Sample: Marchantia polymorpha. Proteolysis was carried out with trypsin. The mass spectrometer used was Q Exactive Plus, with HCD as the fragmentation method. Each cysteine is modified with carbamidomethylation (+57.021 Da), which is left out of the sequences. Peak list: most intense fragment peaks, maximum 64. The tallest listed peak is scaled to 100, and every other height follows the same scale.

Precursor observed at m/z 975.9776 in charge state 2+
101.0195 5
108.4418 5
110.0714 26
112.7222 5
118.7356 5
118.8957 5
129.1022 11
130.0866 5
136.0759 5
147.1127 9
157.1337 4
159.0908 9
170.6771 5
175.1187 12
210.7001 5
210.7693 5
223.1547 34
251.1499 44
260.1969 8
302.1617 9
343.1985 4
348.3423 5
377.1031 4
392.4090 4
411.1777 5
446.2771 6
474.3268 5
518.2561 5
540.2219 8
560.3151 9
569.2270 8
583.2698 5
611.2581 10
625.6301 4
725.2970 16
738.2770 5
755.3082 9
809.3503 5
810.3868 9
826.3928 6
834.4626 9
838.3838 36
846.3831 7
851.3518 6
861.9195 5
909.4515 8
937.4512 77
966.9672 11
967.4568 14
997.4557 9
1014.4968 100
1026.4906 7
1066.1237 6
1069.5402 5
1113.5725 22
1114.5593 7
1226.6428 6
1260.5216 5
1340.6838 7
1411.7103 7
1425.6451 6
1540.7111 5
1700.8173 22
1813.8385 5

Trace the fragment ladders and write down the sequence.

Precursor m/z 975.9776 at 2+ works out to 1949.941 Da neutral mass.

y ions in order from the C-terminus, measured from water plus a proton (19.018):
y1 147.1127: +128.0949 = K
y2 260.1969: +113.0842 = L/I
y3 446.2771: +186.0802 = W
y4 560.3151: +114.0380 = N
y? 1014.4968: +454.1817 = a gap of unknown composition
y? 1113.5725: +99.0757 = V
y? 1226.6428: +113.0703 = L/I
y? 1340.6838: +114.0410 = N
y? 1411.7103: +71.0265 = A
Step from the final y ion to the whole peptide (MH+): 539.24 = a gap of unknown composition

With a proton (1.007) as the starting point, the b ladder from the N-terminus reads:
b2 251.1499: +250.1426 = a gap consistent with H + L/I
b3 411.1777: +160.0278 = C(+57.02)
b4 540.2219: +129.0442 = E
b5 611.2581: +71.0362 = A
b6 725.2970: +114.0389 = N
b7 838.3838: +113.0868 = L/I
b8 937.4512: +99.0674 = V

The steps fix [250.1426 Da]CEANLV[454.1817 Da]NWLK, where a mass stands for residues that they leave open. L is written for L/I.

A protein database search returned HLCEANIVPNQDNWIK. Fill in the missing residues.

250.1426 = HL (calculated 250.143)
454.1817 = PNQD (calculated 454.181)
Its calculated mass is 1949.942 Da, and the precursor gives 1949.941.

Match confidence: 0.99
Fragment matches: 110.07 [Imm-H] | 129.10 [y1-H2O] | 130.09 [y1-NH3] | 147.11 [y1] | 159.09 [Imm-W] | 223.15 [a2] | 251.15 [b2] | 260.20 [y2] | 411.18 [b3] | 446.28 [y3] | 540.22 [b4] | 560.32 [y4] | 569.23 [internal PNQDN] | 611.26 [b5] | 725.30 [b6] | 755.31 [internal PNQDNW] | 810.39 [a7] | 838.38 [b7] | 846.38 [b14^2+] | 909.45 [a8] | 937.45 [b8] | 966.97 [parent-H2O^2+] | 967.46 [parent-NH3^2+] | 997.46 [y8-NH3] | 1014.50 [y8] | 1113.57 [y9] | 1226.64 [y10] | 1340.68 [y11] | 1411.71 [y12] | 1700.82 [y14]